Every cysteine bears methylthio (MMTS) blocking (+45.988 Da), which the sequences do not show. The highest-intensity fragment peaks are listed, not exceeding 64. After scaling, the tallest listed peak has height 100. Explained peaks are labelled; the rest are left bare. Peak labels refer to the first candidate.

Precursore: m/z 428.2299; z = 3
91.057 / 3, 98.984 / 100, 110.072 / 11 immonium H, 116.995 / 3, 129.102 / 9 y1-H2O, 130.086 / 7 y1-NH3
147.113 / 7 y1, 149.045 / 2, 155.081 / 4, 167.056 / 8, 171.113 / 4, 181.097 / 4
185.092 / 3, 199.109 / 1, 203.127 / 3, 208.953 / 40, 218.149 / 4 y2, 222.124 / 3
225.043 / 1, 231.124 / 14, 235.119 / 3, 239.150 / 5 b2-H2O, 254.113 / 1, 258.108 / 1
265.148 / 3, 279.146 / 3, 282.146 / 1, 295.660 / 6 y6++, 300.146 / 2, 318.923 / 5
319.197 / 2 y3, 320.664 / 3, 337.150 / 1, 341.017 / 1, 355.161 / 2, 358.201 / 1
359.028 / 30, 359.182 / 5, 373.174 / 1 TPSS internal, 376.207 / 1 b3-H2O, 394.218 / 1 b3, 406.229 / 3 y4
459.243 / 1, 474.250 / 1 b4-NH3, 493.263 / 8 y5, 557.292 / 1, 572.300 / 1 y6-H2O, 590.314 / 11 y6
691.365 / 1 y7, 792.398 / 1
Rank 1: QKHPTTPSSTAK
Match confidence: 99%
PTMs: none
Molecular formula: C54H91N17O19
Theoretical neutral mass: 1281.6677 Da
Explained intensity: 24%
Source protein: Bromodomain-containing protein 4 (BRD4, O60885)
Organism: Homo sapiens
Measured neutral mass: 1281.668 Da
Specificity: one end was not made by the enzyme
Stretches of unproven order: Q1-H3, P4-T5

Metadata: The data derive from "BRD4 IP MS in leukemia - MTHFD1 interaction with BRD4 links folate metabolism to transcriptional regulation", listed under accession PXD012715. Species sampled: Homo sapiens. Recorded for this sample: strain: MV4-11; material: nuclear extract of leukemia cells; treatment: anti-BRD4 pull-down; extract: BRD4 immunopurification, on-bead digest. Enzymatic digestion was performed using trypsin. Tandem mass spectra were obtained on Q Exactive by means of HCD fragmentation.